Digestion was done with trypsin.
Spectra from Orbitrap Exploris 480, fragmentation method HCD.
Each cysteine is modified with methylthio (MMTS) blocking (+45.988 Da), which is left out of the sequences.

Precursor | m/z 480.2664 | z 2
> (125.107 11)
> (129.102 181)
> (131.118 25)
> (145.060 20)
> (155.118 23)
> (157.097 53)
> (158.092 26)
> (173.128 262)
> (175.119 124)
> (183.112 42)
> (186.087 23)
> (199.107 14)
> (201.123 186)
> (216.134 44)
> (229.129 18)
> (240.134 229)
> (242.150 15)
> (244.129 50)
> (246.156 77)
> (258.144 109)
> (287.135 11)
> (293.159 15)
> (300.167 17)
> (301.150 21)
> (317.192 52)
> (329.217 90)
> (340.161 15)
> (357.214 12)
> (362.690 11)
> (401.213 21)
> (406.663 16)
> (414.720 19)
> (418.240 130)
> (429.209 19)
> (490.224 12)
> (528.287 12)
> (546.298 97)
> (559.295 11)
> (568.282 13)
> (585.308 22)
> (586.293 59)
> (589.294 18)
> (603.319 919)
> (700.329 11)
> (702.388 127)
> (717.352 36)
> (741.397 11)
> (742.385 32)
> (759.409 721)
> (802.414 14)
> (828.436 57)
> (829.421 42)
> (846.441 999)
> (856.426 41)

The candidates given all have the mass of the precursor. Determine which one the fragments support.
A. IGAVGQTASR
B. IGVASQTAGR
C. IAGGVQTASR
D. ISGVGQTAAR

ISGVGQTAAR, candidate D. How many b and y ions match? 3 for A, 2 for B, 3 for C and 12 for D.

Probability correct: 0.99
Interpreted peaks:
  175.119 y1+
  246.156 y2+
  317.192 y3+
  418.240 y4+
  546.298 y5+
  603.319 y6+
  702.388 y7+
  759.409 y8+
  846.441 y9+
  201.123 b2+
  258.144 b3+
  357.214 b4+
  158.092 y1-NH3+
  229.129 y2-NH3+
  300.167 y3-NH3+
  401.213 y4-NH3+
  528.287 y5-H2O+
  585.308 y6-H2O+
  586.293 y6-NH3+
  293.159 y6-H2O++
  741.397 y8-H2O+
  742.385 y8-NH3+
  828.436 y9-H2O+
  829.421 y9-NH3+
  414.720 y9-H2O++
  183.112 b2-H2O+
  240.134 b3-H2O+
  173.128 a2+
  329.217 a4+
  129.102 GV-CO internal
  145.060 SG internal
  157.097 GV internal
  186.087 GQ internal
  244.129 SGV internal
  287.135 GQT internal
  301.150 QTA internal